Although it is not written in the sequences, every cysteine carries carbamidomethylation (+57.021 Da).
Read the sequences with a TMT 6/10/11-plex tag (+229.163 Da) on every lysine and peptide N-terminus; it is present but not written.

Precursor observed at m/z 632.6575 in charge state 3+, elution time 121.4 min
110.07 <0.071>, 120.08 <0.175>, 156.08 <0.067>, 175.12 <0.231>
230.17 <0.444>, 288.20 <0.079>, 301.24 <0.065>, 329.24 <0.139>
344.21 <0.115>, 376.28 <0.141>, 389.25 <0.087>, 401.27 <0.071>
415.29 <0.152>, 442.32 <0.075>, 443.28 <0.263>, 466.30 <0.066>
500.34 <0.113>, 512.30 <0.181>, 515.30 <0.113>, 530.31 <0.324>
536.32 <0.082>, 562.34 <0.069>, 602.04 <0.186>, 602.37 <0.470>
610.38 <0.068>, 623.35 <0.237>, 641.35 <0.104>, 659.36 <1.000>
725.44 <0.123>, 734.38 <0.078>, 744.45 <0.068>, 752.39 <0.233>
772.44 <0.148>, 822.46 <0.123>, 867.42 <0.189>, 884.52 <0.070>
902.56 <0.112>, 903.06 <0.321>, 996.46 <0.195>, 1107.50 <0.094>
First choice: GGVSELQEDESFTLR
Estimated confidence: 0.99
Modifications: only the fixed ones | Molecular formula: C78[13C]4H131N20[15N]O30 | Calculated mass: 1894.9475 Da | Precursor error: +1.7 ppm | Matched intensity: 64% | Cleavages seen: 13 of 14 | Precursor neutral mass: 1894.951 Da | Residues the ladder does not order: G1-G2
Annotated peaks: 120.08 = F immonium | 175.12 = y1 | 230.17 = whole tag | 288.20 = y2 | 344.21 = b2 | 389.25 = y3 | 415.29 = a3 | 443.28 = b3 | 512.30 = b4-H2O | 530.31 = b4 | 536.32 = y4 | 623.35 = y5 | 641.35 = b5-H2O | 659.36 = b5 | 734.38 = y6-H2O | 744.45 = a6 | 752.39 = y6 | 772.44 = b6 | 867.42 = y7 | 996.46 = y8 | 1107.50 = y9-NH3

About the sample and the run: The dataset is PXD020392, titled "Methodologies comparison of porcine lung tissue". Source species: Sus scrofa domesticus. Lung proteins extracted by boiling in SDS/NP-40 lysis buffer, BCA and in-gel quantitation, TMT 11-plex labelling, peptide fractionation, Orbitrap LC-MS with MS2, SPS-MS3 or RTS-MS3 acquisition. Experimental condition: material: lung tissue; tmt mix: control and hydrogen sulfide inhalation lung samples; fraction: fraction 4. The enzyme used for digestion was trypsin. The mass spectrometer used was Orbitrap Fusion Lumos, with HCD as the fragmentation method.